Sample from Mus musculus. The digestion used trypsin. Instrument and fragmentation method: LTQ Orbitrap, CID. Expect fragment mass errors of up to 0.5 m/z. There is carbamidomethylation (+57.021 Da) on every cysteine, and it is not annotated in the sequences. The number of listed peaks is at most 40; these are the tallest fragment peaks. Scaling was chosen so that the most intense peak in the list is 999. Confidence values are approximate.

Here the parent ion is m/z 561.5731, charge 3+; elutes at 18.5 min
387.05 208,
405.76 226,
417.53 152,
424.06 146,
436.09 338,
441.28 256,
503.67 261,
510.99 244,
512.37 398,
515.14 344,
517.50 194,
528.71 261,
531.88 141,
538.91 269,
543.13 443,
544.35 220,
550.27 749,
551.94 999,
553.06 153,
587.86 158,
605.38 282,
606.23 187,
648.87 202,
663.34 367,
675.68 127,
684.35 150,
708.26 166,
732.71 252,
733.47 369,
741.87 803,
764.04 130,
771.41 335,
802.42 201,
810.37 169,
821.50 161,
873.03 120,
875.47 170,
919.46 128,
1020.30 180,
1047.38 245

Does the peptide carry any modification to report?
Yes, it carries oxidation on M11 and oxidation on M15.

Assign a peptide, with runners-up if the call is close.
AEDASGEAAAM[+15.9949]LNNM[+15.9949]R
Match probability: 0.99
Not ruled out: none

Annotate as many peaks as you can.
387.05 b4, 405.76 y6^2, 436.09 y3, 441.28 y7^2, 510.99 b11^2, 512.37 y9^2, 550.27 y4, 605.38 y11^2, 648.87 y12^2, 663.34 y5, 684.35 y13^2, 741.87 y14^2, 802.42 b9, 810.37 y6, 1020.30 b11

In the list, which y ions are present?
y3, y4, y5, y6, y7, y9, y11, y12, y13 and y14.

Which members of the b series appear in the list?
b4, b9 and b11.